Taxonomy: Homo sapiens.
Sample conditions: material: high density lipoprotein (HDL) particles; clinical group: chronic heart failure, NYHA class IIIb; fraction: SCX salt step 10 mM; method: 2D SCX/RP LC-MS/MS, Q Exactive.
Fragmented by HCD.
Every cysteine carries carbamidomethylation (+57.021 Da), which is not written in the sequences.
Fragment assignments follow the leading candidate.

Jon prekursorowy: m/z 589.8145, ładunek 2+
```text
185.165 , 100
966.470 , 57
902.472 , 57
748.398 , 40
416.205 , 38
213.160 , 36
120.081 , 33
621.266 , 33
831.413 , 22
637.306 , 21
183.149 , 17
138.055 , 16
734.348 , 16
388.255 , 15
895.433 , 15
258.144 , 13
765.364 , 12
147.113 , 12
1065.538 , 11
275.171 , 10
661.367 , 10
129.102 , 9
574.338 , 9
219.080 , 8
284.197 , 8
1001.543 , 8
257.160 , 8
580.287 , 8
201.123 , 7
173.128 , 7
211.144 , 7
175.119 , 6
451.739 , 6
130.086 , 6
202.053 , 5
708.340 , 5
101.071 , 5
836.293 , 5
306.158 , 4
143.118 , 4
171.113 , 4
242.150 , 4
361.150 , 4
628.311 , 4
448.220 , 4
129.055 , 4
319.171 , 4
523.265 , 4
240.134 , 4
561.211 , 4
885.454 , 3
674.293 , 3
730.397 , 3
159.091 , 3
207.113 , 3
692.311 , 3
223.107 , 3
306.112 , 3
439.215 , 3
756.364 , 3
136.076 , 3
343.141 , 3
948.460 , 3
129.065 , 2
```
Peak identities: 185.165 a(2); 966.470 y(8); 902.472 y(8)-CH4SO; 748.398 y(6); 213.160 b(2); 388.255 y(3); 895.433 y(7); 258.144 y(2)-NH3; 147.113 y(1); 1065.538 y(9); 275.171 y(2); 661.367 y(5); 129.102 y(1)-H2O; 574.338 y(4); 219.080 int AM[+15.9949]; 284.197 b(3); 1001.543 y(9)-CH4SO; 257.160 y(2)-H2O; 130.086 y(1)-NH3; 101.071 Imm-Q; 143.118 int VA-CO; 171.113 int VA; 242.150 int LQ; 361.150 int SSW; 448.220 y(7)++; 159.091 Imm-W; 306.112 int AM[+15.9949]S; 439.215 y(7)-H2O++; 343.141 int SSW-H2O; 948.460 y(8)-H2O
Peptide matches:
1. IVAM[+15.9949]SSWLQK	very strong
Modifications: oxidation on M4
Mass error: -1.8 ppm
Backbone bonds with an ion: 9 of 9
Protein match: Apolipoprotein B-100 (APOB, P04114)
Residues: 1231-1240
Organism: Homo sapiens
Neutral mass: 1177.614 Da